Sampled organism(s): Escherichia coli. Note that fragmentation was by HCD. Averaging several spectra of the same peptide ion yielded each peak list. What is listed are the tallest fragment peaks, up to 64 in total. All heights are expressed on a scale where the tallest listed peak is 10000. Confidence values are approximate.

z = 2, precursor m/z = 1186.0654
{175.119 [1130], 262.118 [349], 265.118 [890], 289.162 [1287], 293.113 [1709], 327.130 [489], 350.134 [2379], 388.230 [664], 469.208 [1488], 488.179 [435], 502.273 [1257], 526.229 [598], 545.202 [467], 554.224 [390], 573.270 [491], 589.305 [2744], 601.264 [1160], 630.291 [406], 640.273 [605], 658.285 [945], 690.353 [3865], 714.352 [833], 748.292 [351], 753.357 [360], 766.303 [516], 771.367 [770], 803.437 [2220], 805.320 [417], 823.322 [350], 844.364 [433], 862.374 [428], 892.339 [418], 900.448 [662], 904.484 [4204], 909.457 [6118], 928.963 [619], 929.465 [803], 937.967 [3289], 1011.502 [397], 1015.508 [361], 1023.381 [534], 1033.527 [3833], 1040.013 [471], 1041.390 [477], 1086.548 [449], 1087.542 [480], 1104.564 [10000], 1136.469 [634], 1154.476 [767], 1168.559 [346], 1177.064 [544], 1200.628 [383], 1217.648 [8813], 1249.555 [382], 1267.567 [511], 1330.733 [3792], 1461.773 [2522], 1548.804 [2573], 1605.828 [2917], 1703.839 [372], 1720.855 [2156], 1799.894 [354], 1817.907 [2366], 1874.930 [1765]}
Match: YEGFGPN[+0.9840]GSMIIAETLTSNVNR, confident
PTMs: deamidation on N7 | Calculated mass: 2370.1162 Da | Cleavages seen: 20 of 21
Fragment annotation: 175.119 y1 | 262.118 int GFG | 265.118 a2 | 289.162 y2 | 293.113 b2 | 327.130 int GPN[+0.9840]G | 350.134 b3 | 388.230 y3 | 488.179 int PN[+0.9840]GSM | 502.273 y4 | 526.229 a5 | 554.224 b5 | 589.305 y5 | 601.264 int PN[+0.9840]GSMI | 690.353 y6 | 748.292 b7-H2O | 766.303 b7 | 803.437 y7 | 805.320 b8-H2O | 823.322 b8 | 892.339 b9-H2O | 900.448 y17-H2O++ | 904.484 y8 | 909.457 y17++ | 928.963 y18-H2O++ | 929.465 y18-H2O++ iso1 | 937.967 y18++ | 1011.502 y19++ | 1015.508 y9-H2O | 1023.381 b10-H2O | 1033.527 y9 | 1040.013 y20++ | 1041.390 b10 | 1086.548 y10-H2O | 1087.542 y10-NH3 | 1104.564 y10 | 1136.469 b11-H2O | 1154.476 b11 | 1177.064 precursor-H2O++ | 1200.628 y11-NH3 | 1217.648 y11 | 1249.555 b12-H2O | 1267.567 b12 | 1330.733 y12 | 1461.773 y13 | 1548.804 y14 | 1605.828 y15 | 1703.839 y16-NH3 | 1720.855 y16 | 1799.894 y17-H2O | 1817.907 y17 | 1874.930 y18